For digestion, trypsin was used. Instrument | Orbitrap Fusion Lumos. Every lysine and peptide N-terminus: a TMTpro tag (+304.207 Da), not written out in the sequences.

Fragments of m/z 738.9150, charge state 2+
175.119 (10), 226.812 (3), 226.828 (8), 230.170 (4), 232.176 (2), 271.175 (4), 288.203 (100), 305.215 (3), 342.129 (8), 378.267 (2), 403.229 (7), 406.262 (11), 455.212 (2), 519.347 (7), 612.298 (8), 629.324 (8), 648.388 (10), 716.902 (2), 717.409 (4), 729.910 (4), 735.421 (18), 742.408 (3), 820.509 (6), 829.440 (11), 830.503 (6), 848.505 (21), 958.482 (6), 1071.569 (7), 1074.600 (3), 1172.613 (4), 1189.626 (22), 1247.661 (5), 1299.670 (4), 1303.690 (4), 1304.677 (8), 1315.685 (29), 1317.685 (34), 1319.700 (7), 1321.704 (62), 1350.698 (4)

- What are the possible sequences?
  TIESLPEDLR
Confidence in the match: firm, 99%

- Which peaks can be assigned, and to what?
  175.119 y1 | 271.175 y2-NH3 | 288.203 y2 | 305.215 whole tag | 342.129 int. PED | 378.267 a1 | 403.229 y3 | 406.262 b1 | 455.212 int. LPED | 519.347 b2 | 612.298 y5-NH3 | 629.324 y5 | 648.388 b3 | 717.409 b4-H2O | 729.910 precursor-H2O²⁺ | 735.421 b4 | 742.408 y6 | 820.509 a5 | 829.440 y7 | 848.505 b5 | 958.482 y8 | 1071.569 y9 | 1074.600 b7 | 1189.626 b8

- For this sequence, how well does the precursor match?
  That is an error of -0.1 ppm, since the calculated m/z is 738.9151.

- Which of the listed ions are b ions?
  b1, b2, b3, b4, b5, b7 and b8.

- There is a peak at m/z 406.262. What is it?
  Assignment for m/z 406.262: b1, i.e. the first residue (T), charge 1+.